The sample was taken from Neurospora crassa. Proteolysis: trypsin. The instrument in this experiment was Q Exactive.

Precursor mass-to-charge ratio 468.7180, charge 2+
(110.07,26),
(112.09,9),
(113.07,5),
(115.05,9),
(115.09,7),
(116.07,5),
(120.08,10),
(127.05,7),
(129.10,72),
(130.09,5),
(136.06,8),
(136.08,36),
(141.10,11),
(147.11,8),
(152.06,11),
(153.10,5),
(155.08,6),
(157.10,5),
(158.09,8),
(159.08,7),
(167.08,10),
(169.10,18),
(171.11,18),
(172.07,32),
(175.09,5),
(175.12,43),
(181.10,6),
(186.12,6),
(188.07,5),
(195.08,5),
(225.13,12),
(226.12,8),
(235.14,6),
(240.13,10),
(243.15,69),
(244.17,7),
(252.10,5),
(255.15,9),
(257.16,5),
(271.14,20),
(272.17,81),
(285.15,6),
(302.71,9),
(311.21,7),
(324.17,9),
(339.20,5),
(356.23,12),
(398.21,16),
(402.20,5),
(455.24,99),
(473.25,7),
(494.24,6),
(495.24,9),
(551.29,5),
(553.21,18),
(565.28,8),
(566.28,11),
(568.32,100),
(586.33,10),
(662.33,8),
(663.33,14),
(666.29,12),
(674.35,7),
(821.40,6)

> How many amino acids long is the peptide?
Number of residues: 10.

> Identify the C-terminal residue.
Arginine (R).

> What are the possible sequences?
GGGVLGGS(+79.97)PR
Match confidence: almost certain

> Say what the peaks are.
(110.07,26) unassigned,
(112.09,9) imm(R-NH3),
(113.07,5) unassigned,
(115.05,9) b(2),
(115.09,7) unassigned,
(116.07,5) unassigned,
(120.08,10) unassigned,
(127.05,7) unassigned,
(129.10,72) internal GV-CO,
(130.09,5) unassigned,
(136.06,8) unassigned,
(136.08,36) unassigned,
(141.10,11) unassigned,
(147.11,8) unassigned,
(152.06,11) unassigned,
(153.10,5) unassigned,
(155.08,6) unassigned,
(157.10,5) internal GV,
(158.09,8) y(1)-NH3,
(159.08,7) unassigned,
(167.08,10) unassigned,
(169.10,18) unassigned,
(171.11,18) internal LG,
(172.07,32) b(3),
(175.09,5) unassigned,
(175.12,43) y(1),
(181.10,6) unassigned,
(186.12,6) unassigned,
(188.07,5) unassigned,
(195.08,5) unassigned,
(225.13,12) unassigned,
(226.12,8) unassigned,
(235.14,6) unassigned,
(240.13,10) unassigned,
(243.15,69) a(4),
(244.17,7) unassigned,
(252.10,5) unassigned,
(255.15,9) y(2)-NH3,
(257.16,5) unassigned,
(271.14,20) b(4),
(272.17,81) y(2),
(285.15,6) unassigned,
(302.71,9) unassigned,
(311.21,7) unassigned,
(324.17,9) unassigned,
(339.20,5) unassigned,
(356.23,12) unassigned,
(398.21,16) y(4)-H3PO4,
(402.20,5) unassigned,
(455.24,99) y(5)-H3PO4,
(473.25,7) unassigned,
(494.24,6) unassigned,
(495.24,9) unassigned,
(551.29,5) unassigned,
(553.21,18) y(5),
(565.28,8) unassigned,
(566.28,11) unassigned,
(568.32,100) y(6)-H3PO4,
(586.33,10) unassigned,
(662.33,8) unassigned,
(663.33,14) unassigned,
(666.29,12) y(6),
(674.35,7) unassigned,
(821.40,6) unassigned

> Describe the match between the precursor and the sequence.
The mass error is -1.2 ppm, as the calculated m/z is 468.7186.

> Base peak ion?
It is y(6)-H3PO4 at m/z 568.32: the last 6 residues (LGGSPR), charge 1+ after loss of phosphoric acid.

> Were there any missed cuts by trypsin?
None.